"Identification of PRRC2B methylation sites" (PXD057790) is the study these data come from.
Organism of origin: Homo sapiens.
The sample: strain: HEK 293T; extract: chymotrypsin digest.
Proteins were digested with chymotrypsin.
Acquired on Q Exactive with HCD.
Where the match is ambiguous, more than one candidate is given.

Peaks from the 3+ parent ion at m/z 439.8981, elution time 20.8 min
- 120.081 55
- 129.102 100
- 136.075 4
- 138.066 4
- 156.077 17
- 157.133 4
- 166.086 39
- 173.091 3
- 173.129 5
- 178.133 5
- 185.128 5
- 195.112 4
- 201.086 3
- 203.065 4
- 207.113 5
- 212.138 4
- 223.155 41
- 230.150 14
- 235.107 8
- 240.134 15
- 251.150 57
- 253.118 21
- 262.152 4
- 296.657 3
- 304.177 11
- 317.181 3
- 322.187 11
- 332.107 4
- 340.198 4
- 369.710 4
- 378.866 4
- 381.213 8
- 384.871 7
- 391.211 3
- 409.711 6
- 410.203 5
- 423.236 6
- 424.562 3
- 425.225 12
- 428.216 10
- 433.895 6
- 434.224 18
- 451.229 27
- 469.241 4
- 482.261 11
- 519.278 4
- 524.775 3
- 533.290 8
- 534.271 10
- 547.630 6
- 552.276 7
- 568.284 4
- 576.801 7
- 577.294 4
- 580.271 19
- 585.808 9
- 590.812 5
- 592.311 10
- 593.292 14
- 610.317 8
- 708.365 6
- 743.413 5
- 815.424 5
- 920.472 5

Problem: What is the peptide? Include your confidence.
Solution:
  HLAEEKQTKSF 99%

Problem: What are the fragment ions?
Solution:
imm(F): 120.081
internal LA-CO: 157.133
y1: 166.086
internal AE-CO: 173.091
internal LA: 185.128
internal AE: 201.086
internal TK-H2O: 212.138
a2: 223.155
internal TK: 230.150
y2-H2O: 235.107
b2: 251.150
y2: 253.118
y5-H2O 2+: 296.657
b3-H2O: 304.177
internal TKS: 317.181
b3: 322.187
y6 2+: 369.710
y3: 381.213
b7-H2O 2+: 409.711
b7-NH3 2+: 410.203
a4: 423.236
y7-H2O 2+: 425.225
precursor-H2O 3+: 433.895
b4: 451.229
b8 2+: 469.241
y4: 482.261
b9-NH3 2+: 524.775
b9 2+: 533.290
y9 2+: 534.271
a5: 552.276
b10-NH3 2+: 568.284
b10 2+: 576.801
b5: 580.271
y10 2+: 590.812
y5-H2O: 592.311
y5-NH3: 593.292
y5: 610.317
b6: 708.365